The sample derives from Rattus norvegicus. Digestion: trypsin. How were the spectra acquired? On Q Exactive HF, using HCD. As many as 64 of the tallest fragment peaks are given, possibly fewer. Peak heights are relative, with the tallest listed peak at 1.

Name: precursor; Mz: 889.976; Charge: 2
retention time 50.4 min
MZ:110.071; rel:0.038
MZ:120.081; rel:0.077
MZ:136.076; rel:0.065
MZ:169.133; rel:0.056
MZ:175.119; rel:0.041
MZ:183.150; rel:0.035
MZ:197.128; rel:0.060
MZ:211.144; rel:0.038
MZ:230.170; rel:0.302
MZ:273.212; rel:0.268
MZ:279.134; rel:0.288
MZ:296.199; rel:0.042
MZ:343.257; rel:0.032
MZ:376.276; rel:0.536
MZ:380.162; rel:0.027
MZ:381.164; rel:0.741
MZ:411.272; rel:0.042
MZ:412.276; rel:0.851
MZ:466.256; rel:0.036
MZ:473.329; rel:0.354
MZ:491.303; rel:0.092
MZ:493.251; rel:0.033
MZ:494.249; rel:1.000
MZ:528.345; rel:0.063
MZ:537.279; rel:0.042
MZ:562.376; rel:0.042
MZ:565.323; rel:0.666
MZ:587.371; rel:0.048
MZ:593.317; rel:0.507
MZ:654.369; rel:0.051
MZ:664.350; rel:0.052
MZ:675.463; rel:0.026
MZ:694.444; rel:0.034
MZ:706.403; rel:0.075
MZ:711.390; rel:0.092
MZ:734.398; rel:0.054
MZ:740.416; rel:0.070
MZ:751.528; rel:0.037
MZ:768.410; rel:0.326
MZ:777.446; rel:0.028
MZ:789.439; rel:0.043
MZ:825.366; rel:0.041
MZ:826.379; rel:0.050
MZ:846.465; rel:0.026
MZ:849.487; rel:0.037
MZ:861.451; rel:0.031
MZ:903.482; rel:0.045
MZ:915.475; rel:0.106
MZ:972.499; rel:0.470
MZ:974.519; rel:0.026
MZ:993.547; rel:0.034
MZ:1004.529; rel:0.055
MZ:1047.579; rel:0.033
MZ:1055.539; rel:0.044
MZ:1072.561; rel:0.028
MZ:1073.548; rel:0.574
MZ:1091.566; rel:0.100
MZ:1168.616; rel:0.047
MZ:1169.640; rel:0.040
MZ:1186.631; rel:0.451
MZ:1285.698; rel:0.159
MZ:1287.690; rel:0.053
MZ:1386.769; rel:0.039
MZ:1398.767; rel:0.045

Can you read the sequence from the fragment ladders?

At charge 2+, a precursor m/z of 889.976 gives a neutral mass of 1777.937 Da.

In the y series, reading runs from the C-terminus and begins at water plus a proton (19.018):
y1 376.276: +357.258 = K(+229.16)
y2 491.303: +115.027 = D
y3 654.369: +163.066 = Y
y4 711.390: +57.021 = G
y5 768.410: +57.020 = G
y6 915.475: +147.065 = F
y7 972.499: +57.024 = G
y8 1073.548: +101.049 = T
y9 1186.631: +113.083 = L/I
y10 1285.698: +99.067 = V
Intact peptide (MH+) less the final y ion: 493.25 = unidentified residues

The b series goes from the N-terminus, and its starting value is a proton (1.007):
b1 381.164: +380.157 = C(+47.98) with the terminal +229.16
b2 494.249: +113.085 = L/I
b3 593.317: +99.068 = V
b4 706.403: +113.086 = L/I

Calculated mass 1777.933 Da; matched peptide [+229.1629]-C[+47.9847]LVLTGFGGYDK[+229.1629]. Caveat: nothing in these steps tells L from I.

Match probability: 90%
Peak identities: 120.081: imm F, 136.076: imm Y, 230.170: cleaved tag, 376.276: y_1+, 381.164: b_1+, 466.256: a_2+, 491.303: y_2+, 494.249: b_2+, 537.279: y_8++, 565.323: a_3+, 593.317: b_3+, 654.369: y_3+, 706.403: b_4+, 711.390: y_4+, 768.410: y_5+, 789.439: b_5-H2O+, 846.465: b_6-H2O+, 915.475: y_6+, 972.499: y_7+, 1055.539: y_8-H2O+, 1073.548: y_8+, 1168.616: y_9-H2O+, 1186.631: y_9+, 1285.698: y_10+